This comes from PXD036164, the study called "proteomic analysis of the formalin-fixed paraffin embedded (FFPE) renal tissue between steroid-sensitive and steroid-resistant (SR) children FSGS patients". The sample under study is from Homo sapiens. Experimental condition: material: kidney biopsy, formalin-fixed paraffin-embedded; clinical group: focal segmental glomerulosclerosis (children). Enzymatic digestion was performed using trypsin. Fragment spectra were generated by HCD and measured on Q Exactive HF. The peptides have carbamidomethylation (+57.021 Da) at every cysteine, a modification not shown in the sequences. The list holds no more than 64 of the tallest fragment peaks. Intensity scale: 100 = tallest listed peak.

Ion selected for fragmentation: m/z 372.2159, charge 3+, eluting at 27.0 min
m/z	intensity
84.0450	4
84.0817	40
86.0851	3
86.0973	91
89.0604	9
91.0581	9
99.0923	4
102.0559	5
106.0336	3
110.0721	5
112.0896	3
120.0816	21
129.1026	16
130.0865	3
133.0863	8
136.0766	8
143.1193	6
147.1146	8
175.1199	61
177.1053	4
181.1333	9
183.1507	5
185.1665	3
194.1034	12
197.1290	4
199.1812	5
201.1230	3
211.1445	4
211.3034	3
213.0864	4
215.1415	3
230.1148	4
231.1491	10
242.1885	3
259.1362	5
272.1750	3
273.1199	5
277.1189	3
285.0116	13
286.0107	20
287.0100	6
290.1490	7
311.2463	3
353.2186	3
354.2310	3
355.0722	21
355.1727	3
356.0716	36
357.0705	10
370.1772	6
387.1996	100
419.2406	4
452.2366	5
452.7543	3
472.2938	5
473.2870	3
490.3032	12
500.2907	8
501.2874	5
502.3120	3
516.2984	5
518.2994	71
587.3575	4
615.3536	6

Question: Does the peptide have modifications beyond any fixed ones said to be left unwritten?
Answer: No, nothing to report.

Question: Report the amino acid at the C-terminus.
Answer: Arginine, R.

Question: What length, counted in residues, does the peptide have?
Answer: The peptide has 9 residues.

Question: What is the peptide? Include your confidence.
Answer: KIEFPLPDR [0.99]

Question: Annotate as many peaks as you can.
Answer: 175.1199 = y(1) | 290.1490 = y(2) | 387.1996 = y(3) | 194.1034 = y(3)^2 | 500.2907 = y(4) | 242.1885 = b(2) | 518.2994 = b(4) | 615.3536 = b(5) | 273.1199 = y(2)-NH3 | 370.1772 = y(3)-NH3 | 353.2186 = b(3)-H2O | 490.3032 = a(4) | 587.3575 = a(5) | 183.1507 = int PL-CO | 211.1445 = int PL | 213.0864 = int PD | 277.1189 = int EF | 84.0450 = Imm-E-H2O | 84.0817 = Imm-K-NH3 | 86.0973 = Imm-L/I | 102.0559 = Imm-E | 120.0816 = Imm-F

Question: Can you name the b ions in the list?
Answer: b2, b4 and b5.

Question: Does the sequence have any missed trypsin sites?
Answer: 1 missed, following K1.

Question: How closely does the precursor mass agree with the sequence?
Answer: By calculation the m/z is 372.2134, which means an error of +6.8 ppm.